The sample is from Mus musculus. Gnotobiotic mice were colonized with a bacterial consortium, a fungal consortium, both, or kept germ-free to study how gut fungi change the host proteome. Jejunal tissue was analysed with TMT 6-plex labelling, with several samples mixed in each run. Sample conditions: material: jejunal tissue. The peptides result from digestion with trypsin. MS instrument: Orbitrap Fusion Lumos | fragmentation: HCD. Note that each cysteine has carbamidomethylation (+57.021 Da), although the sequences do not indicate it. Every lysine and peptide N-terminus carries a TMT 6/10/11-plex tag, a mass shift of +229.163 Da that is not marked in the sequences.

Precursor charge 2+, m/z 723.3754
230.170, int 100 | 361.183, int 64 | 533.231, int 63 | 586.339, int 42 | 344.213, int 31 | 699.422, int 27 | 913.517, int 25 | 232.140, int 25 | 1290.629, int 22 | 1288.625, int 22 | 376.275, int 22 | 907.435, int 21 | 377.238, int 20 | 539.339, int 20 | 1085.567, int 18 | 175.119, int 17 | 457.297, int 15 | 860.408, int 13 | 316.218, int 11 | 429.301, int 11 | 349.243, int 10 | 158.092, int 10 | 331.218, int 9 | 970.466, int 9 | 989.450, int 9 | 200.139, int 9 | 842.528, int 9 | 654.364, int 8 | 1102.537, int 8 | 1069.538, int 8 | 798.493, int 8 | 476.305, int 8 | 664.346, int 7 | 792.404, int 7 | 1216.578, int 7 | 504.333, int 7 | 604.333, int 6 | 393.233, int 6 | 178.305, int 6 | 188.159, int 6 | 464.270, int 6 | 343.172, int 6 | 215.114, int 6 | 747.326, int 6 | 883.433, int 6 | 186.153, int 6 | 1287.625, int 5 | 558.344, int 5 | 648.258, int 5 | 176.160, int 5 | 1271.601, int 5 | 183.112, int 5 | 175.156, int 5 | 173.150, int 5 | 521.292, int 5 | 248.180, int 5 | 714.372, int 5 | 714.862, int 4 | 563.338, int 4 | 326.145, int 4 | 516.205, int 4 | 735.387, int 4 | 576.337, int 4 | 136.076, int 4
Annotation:
175.119 → y1 +R
232.140 → y2 +G
361.183 → y3 +E
533.231 → y5 +GD
648.258 → y6 +D
747.326 → y7 +V
860.408 → y8 +L
989.450 → y9 +E
1102.537 → y10 +I
344.213 → b1 +N
457.297 → b2 +I
586.339 → b3 +E
699.422 → b4 +L
798.493 → b5 +V
913.517 → b6 +D
1085.567 → b8 +GD
158.092 → y1-17
215.114 → y2-17
343.172 → y3-18
516.205 → y5-17
316.218 → a1
429.301 → a2
558.344 → a3
714.372 → precursor-18(2+)
714.862 → precursor-17(2+)
230.170 → whole tag
Candidate: NIELVDGDEGR, secure
Elemental formula: C57[13C]4H101N16[15N]O23 | Intensity explained: 62% | Backbone bonds with an ion: 9 of 10 | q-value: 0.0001 | Observed mass: 1444.736 Da | Residues the ladder does not order: G7-D8